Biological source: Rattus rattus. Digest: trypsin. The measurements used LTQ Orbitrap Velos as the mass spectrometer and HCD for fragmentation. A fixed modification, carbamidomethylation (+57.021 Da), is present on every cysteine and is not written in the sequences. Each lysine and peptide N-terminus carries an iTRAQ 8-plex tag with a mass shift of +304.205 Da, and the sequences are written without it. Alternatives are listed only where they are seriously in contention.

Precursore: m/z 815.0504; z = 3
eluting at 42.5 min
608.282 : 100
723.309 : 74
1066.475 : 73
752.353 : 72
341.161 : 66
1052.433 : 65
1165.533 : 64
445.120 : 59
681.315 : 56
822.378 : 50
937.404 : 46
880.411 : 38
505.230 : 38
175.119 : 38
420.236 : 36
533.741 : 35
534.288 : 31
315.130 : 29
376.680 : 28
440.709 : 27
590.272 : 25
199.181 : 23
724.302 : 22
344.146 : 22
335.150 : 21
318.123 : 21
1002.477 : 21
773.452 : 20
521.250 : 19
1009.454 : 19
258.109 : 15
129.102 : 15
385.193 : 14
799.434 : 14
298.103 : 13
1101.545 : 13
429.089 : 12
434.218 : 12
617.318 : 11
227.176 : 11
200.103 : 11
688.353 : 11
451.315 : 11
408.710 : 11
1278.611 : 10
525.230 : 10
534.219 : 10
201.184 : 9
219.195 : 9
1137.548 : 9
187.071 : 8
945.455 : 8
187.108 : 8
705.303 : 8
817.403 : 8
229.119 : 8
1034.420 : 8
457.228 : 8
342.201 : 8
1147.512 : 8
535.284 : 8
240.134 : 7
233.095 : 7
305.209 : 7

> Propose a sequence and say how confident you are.
* DNM(ox)AQEGVILDDVDSSVCR, 99%

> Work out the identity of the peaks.
175.12 (y1) | 335.15 (y2) | 434.22 (y3) | 521.25 (y4) | 608.28 (y5) | 723.31 (y6) | 822.38 (y7) | 937.40 (y8) | 1052.43 (y9) | 420.24 (b1) | 534.29 (b2) | 681.32 (b3) | 752.35 (b4) | 880.41 (b5) | 1009.45 (b6) | 1066.48 (b7) | 1165.53 (b8) | 318.12 (y2-NH3) | 590.27 (y5-H2O) | 705.30 (y6-H2O) | 1034.42 (y9-H2O) | 617.32 (b3-CH4SO) | 688.35 (b4-CH4SO) | 945.46 (b6-CH4SO) | 1002.48 (b7-CH4SO) | 1101.55 (b8-CH4SO) | 1137.55 (a8) | 187.07 (int. EG) | 187.11 (int. SV) | 199.18 (int. IL-CO) | 200.10 (int. AQ) | 227.18 (int. IL) | 229.12 (int. LD) | 258.11 (int. QE) | 315.13 (int. QEG) | 342.20 (int. ILD) | 344.15 (int. LDD) | 457.23 (int. ILDD) | 305.21 (cleaved tag) | 535.28 (b2 13C) | 724.30 (y6 13C)